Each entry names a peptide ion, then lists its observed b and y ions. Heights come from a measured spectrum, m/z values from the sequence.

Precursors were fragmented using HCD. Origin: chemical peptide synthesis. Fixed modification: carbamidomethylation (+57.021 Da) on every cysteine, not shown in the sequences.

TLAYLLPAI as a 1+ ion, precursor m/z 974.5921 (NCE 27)
203.139 12 y2
215.139 99 b2
286.176 247 b3
300.192 801 y3
413.276 358 y4
449.239 469 b4
562.324 999 b5
675.408 395 b6

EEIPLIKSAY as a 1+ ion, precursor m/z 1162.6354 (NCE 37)
182.081 80 y1
253.118 60 y2
259.092 999 b2
372.177 310 b3
468.245 420 y4
469.229 350 b4
581.329 80 y5
582.313 170 b5
695.397 30 b6
791.466 50 y7
910.524 30 b8

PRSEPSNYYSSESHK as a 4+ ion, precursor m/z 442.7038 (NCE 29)
147.113 80 y1
171.100 20 b3^2
186.106 20 y3^2
235.622 210 b4^2
250.627 10 y4^2
254.161 120 b2
284.148 420 b5^2
294.143 80 y5^2
327.664 100 b6^2
334.151 20 y8^3
337.659 140 y6^2
341.193 70 b3
371.204 200 y3
384.685 350 b7^2
401.176 30 y10^3
419.190 130 y7^2
433.526 30 y11^3
466.217 260 b8^2
470.236 679 b4
500.246 140 y4
500.722 110 y8^2
541.234 10 b14^3
547.749 20 b9^2
557.744 60 y9^2
567.289 20 b5
587.278 450 y5
591.265 20 b10^2
601.260 60 y10^2
649.786 100 y11^2
654.321 150 b6
674.310 999 y6
768.363 579 b7
837.374 260 y7
931.427 80 b8
1000.437 30 y8

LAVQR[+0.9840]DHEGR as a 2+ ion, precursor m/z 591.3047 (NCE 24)
185.128 270 b2
232.140 230 y2
284.197 130 b3
361.183 140 y3
412.255 120 b4
449.710 290 y7^2
498.242 240 y4
499.244 999 y8^2
534.763 290 y9^2
613.269 529 y5
684.367 90 b6
770.354 260 y6
821.426 50 b7
898.413 280 y7
950.469 130 b8
997.481 130 y8

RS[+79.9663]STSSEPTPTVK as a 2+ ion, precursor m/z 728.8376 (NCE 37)
147.113 480 y1
246.181 539 y2
324.107 190 b2
347.229 130 y3
444.282 999 y4
456.677 20 b8^2
473.248 10 y9^2
507.200 20 b9^2
512.186 30 b4
545.329 50 y5
555.727 20 b10^2
599.219 20 b5
642.382 230 y6
686.250 30 b6
815.293 440 b7
858.457 20 y8
945.489 30 y9
1013.394 140 b9
1133.568 30 y11
1211.494 30 b11

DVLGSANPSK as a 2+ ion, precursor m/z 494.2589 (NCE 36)
147.113 110 y1
215.103 529 b2
234.145 120 y2
331.198 999 y3
445.241 150 y4
516.278 90 y5
603.310 220 y6
660.331 929 y7
773.415 500 y8

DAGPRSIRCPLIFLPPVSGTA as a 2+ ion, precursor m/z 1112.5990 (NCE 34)
497.247 24 b5
531.277 48 y6
628.330 856 y7
668.861 24 b12^2
741.414 71 y8
742.396 95 b13^2
798.938 119 b14^2
847.464 48 b15^2
1019.567 71 y19^2
1055.085 999 y20^2
1068.075 48 b20^2

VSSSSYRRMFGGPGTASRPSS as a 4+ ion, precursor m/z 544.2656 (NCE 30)
106.050 60 y1
187.108 110 b2
267.138 10 y5^2
290.135 60 y3
302.656 30 y6^2
353.180 20 y7^2
430.217 10 y9^2
446.236 80 y4
524.253 20 b15^3
533.268 699 y5
604.305 320 y6
605.297 100 y17^3
628.976 50 b18^3
634.308 40 y18^3
658.314 500 b12^2
663.318 519 y19^3
690.338 60 b20^3
692.329 999 y20^3
705.353 70 y7
735.351 460 b14^2
762.374 90 y8
785.875 130 b15^2
821.394 20 b16^2

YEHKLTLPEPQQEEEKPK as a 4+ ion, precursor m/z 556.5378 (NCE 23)
443.245 60 b7^2
446.889 40 y11^3
555.961 40 y14^3
556.293 939 b9^2
556.783 999 y9^2
630.346 10 y5
644.346 20 y16^3
668.848 20 b11^2
669.830 90 y11^2
759.388 10 y6
885.483 10 b7

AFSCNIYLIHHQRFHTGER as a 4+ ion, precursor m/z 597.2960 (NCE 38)
175.119 460 y1
219.113 270 b2
306.145 40 b3
361.183 50 y3
435.550 80 y10^3
462.231 90 y4
473.245 60 y11^3
515.763 160 y8^2
565.294 170 y13^3
584.292 320 y9^2
652.821 460 y10^2
709.363 490 y11^2
746.358 110 y6
765.905 450 y12^2
847.437 999 y13^2
902.459 50 y7
903.979 190 y14^2
961.001 290 y15^2
1013.497 100 b16^2

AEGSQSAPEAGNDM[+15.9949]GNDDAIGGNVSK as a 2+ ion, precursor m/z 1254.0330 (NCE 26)
201.087 40 b2
234.145 110 y2
258.108 50 b3
333.213 40 y3
473.199 40 b5
504.278 120 y5
560.231 120 b6
561.299 999 y6
631.268 549 b7
674.383 180 y7
745.420 290 y8
857.364 140 b9
860.447 130 y9
928.401 210 b10
938.903 929 y19^2
974.421 200 y20^2
975.474 60 y10
1017.937 130 y21^2
1081.966 140 y22^2
1125.482 40 y23^2
1146.539 170 y12
1153.993 140 y24^2
1214.492 60 b13
1293.574 230 y13
1408.601 180 y14
1579.665 350 y16
1650.702 260 y17
1876.798 949 y19
1946.767 140 b20
1947.835 160 y20